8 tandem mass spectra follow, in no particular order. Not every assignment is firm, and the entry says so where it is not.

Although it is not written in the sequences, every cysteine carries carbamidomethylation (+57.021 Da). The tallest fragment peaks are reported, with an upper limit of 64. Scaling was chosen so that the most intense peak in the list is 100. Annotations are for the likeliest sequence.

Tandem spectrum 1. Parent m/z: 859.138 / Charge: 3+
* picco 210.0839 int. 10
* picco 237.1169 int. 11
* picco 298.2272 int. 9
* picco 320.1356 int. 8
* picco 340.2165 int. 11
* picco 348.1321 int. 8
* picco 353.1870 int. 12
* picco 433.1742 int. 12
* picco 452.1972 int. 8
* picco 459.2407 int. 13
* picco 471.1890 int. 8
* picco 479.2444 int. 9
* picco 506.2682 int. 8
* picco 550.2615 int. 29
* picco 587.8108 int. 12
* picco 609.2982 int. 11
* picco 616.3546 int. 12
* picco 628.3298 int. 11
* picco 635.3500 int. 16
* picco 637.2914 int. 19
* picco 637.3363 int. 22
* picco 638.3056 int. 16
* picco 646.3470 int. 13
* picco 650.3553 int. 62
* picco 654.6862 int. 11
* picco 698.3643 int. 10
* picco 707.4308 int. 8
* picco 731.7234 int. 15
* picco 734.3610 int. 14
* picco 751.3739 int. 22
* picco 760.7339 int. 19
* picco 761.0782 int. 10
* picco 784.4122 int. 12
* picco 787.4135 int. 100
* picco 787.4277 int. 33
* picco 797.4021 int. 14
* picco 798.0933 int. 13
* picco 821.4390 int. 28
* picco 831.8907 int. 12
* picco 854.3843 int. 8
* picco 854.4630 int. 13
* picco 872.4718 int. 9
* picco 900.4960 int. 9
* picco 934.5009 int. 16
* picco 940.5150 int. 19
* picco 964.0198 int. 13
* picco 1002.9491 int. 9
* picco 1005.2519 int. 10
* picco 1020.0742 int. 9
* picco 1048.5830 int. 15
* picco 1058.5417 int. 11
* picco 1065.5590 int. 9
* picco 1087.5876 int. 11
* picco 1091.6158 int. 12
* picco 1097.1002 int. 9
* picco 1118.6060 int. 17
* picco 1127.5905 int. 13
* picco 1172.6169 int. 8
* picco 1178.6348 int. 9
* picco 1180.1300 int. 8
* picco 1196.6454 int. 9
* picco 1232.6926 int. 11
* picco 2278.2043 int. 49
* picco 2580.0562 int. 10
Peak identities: 650.3553 = y(5), 787.4277 = y(6) +H, 900.4960 = y(7) +I, 1172.6169 = y(10) +GTN, 637.3363 = y(11)++ +T, 2278.2043 = y(21), 821.4390 = y(23)+++ +AL, 698.3643 = b(7), 934.5009 = b(9) +HV, 1118.6060 = b(11) +LA, 616.3546 = b(12)++ +L, 1020.0742 = b(20)++, 628.3298 = y(11)-H2O++, 1087.5876 = y(20)-NH3++, 550.2615 = int PDTHV
Best candidate: LALSPDTHVLALATGTNIHLFNTR
Est. probability: 0.90

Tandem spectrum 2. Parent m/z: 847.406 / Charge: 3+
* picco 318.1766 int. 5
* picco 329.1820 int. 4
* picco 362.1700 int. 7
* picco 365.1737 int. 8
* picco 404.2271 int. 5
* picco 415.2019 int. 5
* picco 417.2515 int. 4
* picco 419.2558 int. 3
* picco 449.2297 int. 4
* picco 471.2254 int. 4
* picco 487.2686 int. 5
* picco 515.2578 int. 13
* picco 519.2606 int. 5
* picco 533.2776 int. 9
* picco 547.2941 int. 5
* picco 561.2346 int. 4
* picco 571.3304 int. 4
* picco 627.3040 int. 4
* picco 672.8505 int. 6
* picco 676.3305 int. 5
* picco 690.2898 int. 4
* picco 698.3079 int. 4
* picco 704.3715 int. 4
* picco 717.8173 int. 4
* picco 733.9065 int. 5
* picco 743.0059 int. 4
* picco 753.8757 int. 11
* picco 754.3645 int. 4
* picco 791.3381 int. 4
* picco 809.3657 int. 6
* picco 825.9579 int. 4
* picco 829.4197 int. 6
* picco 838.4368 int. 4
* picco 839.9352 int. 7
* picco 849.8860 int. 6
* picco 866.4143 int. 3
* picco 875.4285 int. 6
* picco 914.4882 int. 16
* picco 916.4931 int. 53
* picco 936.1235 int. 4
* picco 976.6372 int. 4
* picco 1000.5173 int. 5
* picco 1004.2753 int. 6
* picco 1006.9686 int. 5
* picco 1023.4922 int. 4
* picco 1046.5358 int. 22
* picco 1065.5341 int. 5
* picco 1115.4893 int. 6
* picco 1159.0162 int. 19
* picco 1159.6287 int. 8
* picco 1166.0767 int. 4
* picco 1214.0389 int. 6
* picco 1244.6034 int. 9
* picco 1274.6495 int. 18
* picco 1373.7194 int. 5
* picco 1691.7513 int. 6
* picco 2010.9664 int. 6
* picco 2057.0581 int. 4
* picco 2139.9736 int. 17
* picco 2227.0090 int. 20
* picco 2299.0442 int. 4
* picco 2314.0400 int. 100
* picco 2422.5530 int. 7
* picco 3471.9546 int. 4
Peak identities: 561.2346 = y(4), 690.2898 = y(5) +E, 1244.6034 = y(10), 753.8757 = y(12)++ +YV, 875.4285 = y(14)++ +EN, 2010.9664 = y(16) +NF, 2227.0090 = y(18) +SE, 743.0059 = y(18)+++, 2314.0400 = y(19) +S, 2139.9736 = b(18), 471.2254 = y(8)-H2O++, 866.4143 = y(14)-H2O++, 627.3040 = b(6)-NH3
Best candidate: LISSENFENYVRELGVECEPR
Est. probability: 0.90

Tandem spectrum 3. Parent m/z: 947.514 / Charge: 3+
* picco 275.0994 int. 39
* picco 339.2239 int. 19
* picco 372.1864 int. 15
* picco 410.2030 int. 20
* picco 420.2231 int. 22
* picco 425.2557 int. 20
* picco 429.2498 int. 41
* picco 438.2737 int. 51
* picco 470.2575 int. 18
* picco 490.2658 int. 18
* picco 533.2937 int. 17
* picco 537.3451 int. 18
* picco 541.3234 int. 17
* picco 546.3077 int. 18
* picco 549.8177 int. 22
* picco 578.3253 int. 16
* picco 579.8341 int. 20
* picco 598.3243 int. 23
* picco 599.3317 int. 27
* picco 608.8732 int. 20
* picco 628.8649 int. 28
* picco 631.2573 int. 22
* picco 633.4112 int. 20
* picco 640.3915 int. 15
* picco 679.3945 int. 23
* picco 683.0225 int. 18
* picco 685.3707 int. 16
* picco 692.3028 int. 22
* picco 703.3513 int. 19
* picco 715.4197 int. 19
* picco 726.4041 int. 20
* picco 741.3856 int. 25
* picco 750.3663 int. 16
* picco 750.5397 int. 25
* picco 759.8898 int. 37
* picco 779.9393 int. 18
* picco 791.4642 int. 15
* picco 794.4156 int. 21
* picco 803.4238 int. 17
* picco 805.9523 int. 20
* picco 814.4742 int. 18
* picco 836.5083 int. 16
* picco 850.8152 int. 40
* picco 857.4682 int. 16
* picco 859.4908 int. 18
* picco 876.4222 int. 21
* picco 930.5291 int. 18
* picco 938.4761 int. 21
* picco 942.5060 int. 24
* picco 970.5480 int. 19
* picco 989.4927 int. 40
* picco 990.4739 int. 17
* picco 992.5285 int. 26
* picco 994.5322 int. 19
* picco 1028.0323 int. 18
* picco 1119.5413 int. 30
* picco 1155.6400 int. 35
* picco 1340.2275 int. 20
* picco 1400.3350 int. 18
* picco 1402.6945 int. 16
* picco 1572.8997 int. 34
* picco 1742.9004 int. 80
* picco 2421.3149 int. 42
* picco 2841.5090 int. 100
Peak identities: 692.3028 = y(5), 876.4222 = y(7) +AL, 989.4927 = y(8) +L, 1402.6945 = y(13), 1742.9004 = y(17), 992.5285 = y(19)++ +IQ, 1028.0323 = y(20)++ +A, 2421.3149 = y(24), 420.2231 = b(3) +YQK, 715.4197 = b(6) +PVV, 429.2498 = b(8)++ +AA, 549.8177 = b(10)++ +IQ, 1155.6400 = b(11) +G, 578.3253 = b(11)++, 275.0994 = b(2)-NH3, 598.3243 = b(5)-H2O, 438.2737 = int PVVAA
Best candidate: YQKPVVAAIQGVALGGGLELALGCHYR
Est. probability: 0.90

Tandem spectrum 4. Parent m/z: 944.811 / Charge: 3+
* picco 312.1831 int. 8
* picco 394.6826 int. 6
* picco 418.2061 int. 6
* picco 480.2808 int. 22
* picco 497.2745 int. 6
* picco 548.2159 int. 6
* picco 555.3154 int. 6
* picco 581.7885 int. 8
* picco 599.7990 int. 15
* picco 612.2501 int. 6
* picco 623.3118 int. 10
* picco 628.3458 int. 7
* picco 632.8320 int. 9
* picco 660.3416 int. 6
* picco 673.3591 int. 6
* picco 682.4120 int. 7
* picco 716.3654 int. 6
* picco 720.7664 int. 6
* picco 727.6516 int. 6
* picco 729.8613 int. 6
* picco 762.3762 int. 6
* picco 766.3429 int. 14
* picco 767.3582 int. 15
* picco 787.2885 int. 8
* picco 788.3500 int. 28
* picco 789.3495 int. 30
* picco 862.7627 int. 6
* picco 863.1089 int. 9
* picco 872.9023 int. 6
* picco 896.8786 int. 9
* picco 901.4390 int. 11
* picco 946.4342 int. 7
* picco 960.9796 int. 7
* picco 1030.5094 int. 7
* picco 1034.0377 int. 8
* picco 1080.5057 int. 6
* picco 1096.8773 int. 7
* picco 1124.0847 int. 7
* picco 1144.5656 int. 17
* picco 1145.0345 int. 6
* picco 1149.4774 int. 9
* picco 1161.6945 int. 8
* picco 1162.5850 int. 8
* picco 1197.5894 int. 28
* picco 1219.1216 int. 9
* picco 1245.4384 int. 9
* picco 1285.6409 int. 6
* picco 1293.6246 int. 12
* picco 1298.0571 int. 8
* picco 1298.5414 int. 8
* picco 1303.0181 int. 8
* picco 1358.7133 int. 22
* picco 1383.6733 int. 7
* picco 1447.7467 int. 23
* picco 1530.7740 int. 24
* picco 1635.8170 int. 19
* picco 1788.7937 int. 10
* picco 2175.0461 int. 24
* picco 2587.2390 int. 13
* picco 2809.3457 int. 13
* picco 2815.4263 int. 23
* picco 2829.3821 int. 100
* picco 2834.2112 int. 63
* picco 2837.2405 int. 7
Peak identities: 418.2061 = y(4), 788.3500 = y(8), 394.6826 = y(8)++, 901.4390 = y(9) +L, 1197.5894 = y(12) +PAQ, 1034.0377 = y(21)++, 766.3429 = b(7), 1162.5850 = b(11), 581.7885 = b(11)++, 1447.7467 = b(14) +TLA, 1635.8170 = b(16) +TS, 1144.5656 = b(11)-H2O, 623.3118 = b(12)-H2O++, 1358.7133 = b(13)-H2O, 1530.7740 = b(15)-H2O
Best candidate: GEHTQNVPLSVTLATSPAQLPSADGADR
Est. probability: 0.90

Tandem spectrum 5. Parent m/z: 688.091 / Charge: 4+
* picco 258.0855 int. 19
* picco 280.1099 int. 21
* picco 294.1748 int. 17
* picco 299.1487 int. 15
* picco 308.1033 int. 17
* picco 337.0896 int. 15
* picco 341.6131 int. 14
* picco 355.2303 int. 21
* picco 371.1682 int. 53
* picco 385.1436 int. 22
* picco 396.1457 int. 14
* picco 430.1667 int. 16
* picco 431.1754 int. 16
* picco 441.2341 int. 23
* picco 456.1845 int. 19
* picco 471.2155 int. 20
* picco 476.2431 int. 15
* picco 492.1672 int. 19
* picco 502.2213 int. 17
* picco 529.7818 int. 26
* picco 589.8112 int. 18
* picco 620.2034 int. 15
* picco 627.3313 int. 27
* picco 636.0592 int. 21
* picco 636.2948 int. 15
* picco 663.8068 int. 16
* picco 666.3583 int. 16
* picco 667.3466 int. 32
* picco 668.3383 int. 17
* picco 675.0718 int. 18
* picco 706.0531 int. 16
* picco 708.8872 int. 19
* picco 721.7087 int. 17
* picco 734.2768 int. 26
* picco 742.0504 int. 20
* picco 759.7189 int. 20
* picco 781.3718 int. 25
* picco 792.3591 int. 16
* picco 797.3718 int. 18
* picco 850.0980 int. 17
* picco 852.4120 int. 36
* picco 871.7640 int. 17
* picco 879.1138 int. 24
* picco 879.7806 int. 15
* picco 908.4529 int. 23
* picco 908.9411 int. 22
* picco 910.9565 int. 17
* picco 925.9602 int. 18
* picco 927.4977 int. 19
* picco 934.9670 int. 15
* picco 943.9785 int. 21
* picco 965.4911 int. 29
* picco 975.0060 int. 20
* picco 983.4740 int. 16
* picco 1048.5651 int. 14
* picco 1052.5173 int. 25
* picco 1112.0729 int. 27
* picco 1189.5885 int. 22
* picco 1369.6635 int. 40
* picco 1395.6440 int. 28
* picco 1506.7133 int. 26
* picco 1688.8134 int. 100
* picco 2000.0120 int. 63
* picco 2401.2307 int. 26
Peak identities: 666.3583 = y(5), 781.3718 = y(6) +D, 852.4120 = y(7) +A, 965.4911 = y(8) +L, 1052.5173 = y(9) +S, 1189.5885 = y(10) +H, 908.4529 = y(15)++, 943.9785 = y(16)++ +A, 2000.0120 = y(17) +L, 667.3466 = y(17)+++, 2401.2307 = y(20) +CQL, 850.0980 = y(21)+++ +F, 879.1138 = y(22)+++ +S, 934.9670 = y(16)-H2O++, 1048.5651 = y(18)-NH3++, 1112.0729 = y(19)-H2O++, 620.2034 = b(5)-NH3, 636.2948 = int PCLQH
Best candidate: NSFCQLLAKPCLQHSLADEKDFK
Est. probability: 0.99

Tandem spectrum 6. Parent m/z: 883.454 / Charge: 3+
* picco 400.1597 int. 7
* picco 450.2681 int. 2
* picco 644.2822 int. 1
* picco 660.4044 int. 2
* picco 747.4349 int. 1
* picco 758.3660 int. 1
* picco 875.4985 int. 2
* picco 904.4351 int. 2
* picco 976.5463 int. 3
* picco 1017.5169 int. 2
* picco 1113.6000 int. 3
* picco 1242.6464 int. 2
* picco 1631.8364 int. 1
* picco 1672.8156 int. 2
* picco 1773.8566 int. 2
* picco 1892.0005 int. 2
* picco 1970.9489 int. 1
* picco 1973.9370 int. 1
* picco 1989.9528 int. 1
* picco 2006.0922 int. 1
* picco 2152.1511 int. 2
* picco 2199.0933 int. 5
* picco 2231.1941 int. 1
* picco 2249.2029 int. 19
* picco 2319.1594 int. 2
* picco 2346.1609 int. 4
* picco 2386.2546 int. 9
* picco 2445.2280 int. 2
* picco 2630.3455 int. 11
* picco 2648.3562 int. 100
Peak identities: 450.2681 = y(4), 660.4044 = y(6) +PI, 747.4349 = y(7) +S, 875.4985 = y(8) +Q, 976.5463 = y(9) +T, 1113.6000 = y(10) +H, 1242.6464 = y(11) +E, 1631.8364 = y(14) +IFE, 1892.0005 = y(16) +FI, 2152.1511 = y(18) +FL, 2249.2029 = y(19) +P, 2386.2546 = y(20) +H, 400.1597 = b(3) +FDH, 644.2822 = b(5) +PF, 904.4351 = b(7) +LF, 1017.5169 = b(8) +I, 1672.8156 = b(13), 1773.8566 = b(14) +T, 2199.0933 = b(18), 2346.1609 = b(19) +F, 2445.2280 = b(20) +V, 2231.1941 = y(19)-H2O, 1970.9489 = b(16)-H2O, 2648.3562 = prec
Best candidate: FDHPFLFIIFEEHTQSPIFVGK
Est. probability: 0.50
Not ruled out: FDHPFLFIIFEEHTQSPLFVGK - 0.50
I/L variants: identical fragment masses.

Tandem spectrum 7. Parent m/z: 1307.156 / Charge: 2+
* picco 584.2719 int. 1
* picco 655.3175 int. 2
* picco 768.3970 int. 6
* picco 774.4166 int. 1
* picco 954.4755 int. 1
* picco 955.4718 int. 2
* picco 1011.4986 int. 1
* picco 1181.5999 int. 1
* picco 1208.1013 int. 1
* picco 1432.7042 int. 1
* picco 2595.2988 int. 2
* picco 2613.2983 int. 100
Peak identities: 774.4166 = y(6), 1432.7042 = y(12), 584.2719 = b(7), 655.3175 = b(8) +A, 768.3970 = b(9) +I, 954.4755 = b(10) +W, 1011.4986 = b(11) +G, 1181.5999 = b(13) +AV, 2613.2983 = prec
Best candidate: AQGAAQGAIWGAVVDTQNTEQTLQR
Est. probability: 0.90

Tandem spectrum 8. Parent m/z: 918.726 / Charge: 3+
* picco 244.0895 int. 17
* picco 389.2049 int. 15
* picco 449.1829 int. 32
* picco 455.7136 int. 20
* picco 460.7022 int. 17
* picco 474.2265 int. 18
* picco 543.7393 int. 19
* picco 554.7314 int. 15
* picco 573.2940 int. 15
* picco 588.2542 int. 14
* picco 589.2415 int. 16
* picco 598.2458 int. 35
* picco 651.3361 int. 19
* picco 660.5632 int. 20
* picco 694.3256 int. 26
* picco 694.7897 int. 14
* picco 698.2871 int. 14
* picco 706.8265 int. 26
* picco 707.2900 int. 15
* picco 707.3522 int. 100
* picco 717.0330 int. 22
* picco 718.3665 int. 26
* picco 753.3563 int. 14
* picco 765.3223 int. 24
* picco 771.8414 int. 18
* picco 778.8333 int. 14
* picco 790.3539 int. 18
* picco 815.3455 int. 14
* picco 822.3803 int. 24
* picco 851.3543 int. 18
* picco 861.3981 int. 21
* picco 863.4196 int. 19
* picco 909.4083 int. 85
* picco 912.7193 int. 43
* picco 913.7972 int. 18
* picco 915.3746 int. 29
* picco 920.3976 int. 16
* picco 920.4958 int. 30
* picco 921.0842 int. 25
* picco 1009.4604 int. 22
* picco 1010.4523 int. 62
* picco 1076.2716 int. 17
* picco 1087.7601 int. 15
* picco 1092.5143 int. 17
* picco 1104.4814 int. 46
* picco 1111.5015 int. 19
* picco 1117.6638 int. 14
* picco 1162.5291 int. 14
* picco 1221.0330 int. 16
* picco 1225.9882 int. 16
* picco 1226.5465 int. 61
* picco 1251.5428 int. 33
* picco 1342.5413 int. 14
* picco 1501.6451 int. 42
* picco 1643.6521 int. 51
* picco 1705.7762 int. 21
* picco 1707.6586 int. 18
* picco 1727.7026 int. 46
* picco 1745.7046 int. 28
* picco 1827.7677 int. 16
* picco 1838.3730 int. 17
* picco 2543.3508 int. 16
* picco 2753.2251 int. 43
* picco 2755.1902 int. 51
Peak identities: 707.3522 = y(6), 822.3803 = y(7) +D, 909.4083 = y(8) +S, 1010.4523 = y(9) +T, 1111.5015 = y(10) +T, 1226.5465 = y(11) +D, 790.3539 = b(7), 861.3981 = b(8) +A, 598.2458 = b(11)++ +SSC, 1342.5413 = b(12) +F, 1643.6521 = b(14) +WD, 698.2871 = y(12)-NH3++, 771.8414 = y(13)-NH3++, 851.3543 = y(14)-H2O++, 589.2415 = b(11)-H2O++, 1827.7677 = b(16)-H2O, 912.7193 = prec-H2O+++, 449.1829 = int FWD
Best candidate: SPYGFHTASSCFWDTTSDGTCTIR
Est. probability: 0.90

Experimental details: The biological source of the sample is Mus musculus. Digested with trypsin. Measurements were performed with timsTOF Pro as the instrument. Fragment m/z values are singly charged equivalents where a charge could be assigned, and as recorded otherwise.